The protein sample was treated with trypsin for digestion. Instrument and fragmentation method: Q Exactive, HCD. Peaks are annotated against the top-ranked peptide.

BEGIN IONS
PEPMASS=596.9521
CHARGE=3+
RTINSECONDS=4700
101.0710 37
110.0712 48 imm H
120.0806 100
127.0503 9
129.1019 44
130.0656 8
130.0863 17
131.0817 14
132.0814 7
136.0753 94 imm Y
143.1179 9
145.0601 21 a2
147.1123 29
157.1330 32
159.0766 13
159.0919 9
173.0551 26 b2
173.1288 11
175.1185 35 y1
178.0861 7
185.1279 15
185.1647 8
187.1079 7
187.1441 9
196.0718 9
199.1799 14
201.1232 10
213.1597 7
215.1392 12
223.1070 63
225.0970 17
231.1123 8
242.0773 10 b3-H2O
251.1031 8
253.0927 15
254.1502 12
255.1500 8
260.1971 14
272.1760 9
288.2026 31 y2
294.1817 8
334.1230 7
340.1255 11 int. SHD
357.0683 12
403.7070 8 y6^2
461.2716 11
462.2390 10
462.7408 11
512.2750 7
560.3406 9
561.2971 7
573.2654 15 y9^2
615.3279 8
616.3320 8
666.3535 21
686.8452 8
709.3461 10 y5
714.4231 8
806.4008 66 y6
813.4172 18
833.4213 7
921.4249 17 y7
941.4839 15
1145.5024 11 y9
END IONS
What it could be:
* DGSGTLISHDPYEEIR | 0.90
Modified residues: none
Precursor mass error: +1.0 ppm
Matched intensity: 34%